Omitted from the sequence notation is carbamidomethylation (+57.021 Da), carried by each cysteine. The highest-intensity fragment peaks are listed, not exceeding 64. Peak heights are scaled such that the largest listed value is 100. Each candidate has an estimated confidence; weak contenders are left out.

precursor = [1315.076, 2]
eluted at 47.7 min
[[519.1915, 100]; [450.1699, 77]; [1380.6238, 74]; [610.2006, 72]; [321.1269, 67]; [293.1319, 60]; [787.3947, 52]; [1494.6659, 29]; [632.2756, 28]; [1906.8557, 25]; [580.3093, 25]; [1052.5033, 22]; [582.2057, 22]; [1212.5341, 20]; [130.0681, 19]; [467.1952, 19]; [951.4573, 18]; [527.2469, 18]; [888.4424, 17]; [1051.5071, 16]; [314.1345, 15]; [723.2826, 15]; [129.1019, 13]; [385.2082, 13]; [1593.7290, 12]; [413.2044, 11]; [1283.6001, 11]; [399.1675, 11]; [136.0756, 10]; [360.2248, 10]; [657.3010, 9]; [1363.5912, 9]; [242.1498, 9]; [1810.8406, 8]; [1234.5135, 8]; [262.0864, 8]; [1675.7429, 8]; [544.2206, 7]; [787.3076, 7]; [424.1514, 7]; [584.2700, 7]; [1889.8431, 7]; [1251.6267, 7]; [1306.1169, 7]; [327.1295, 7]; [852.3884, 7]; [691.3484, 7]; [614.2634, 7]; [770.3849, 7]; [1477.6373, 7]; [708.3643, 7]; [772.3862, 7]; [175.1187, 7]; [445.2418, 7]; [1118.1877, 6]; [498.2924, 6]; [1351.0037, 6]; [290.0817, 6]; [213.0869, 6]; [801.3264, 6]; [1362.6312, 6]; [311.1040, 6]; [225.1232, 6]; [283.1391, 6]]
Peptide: [Delta:H(2)C(2)]-MYECLPTDVNPACTNEQGYNVK (0.90)
Calculated mass: 2628.1295 Da
Bonds covered: 13 of 21
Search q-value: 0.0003
Order taken from the database: M1-Y2, P6-D8, P11-A12, N15-E16, G18-Y19, N20-K22
Marked peaks: y(3) 360.2248, y(5) 580.3093, y(6) 708.3643, y(8) 951.4573, y(9) 1052.5033, y(10) 1212.5341, y(12) 1380.6238, y(13) 1494.6659, y(14) 1593.7290, y(17) 1906.8557, b(2) 321.1269, b(3) 450.1699, b(4) 610.2006, b(5) 723.2826, y(1)-18 129.1019, y(6)-17 691.3484, y(12)-17 1363.5912, y(13)-17 1477.6373, y(17)-17 1889.8431, a(1) 130.0681, a(2) 293.1319, a(4) 582.2057, int. CT 262.0864, int. NPA 283.1391, int. EC 290.0817, int. PTD 314.1345, int. PTDV 413.2044, int. PTDVN 527.2469, int. PACTN 544.2206, immonium Y 136.0756

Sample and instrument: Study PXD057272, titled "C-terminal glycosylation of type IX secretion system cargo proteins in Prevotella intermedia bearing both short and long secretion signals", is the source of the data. The sample was prepared from Prevotella intermedia ATCC 25611 = DSM 20706. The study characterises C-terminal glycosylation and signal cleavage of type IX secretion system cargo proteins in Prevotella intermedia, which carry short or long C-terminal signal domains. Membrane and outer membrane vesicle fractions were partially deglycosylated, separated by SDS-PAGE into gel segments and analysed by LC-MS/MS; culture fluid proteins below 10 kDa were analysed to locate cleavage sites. Sample conditions: strain: ATCC 25611; medium: brain-heart infusion and tryptic soy broth with hemin, vitamin K and cysteine; time: 24 h growth. For digestion, trypsin was used. Instrument for these spectra: Orbitrap Fusion Lumos.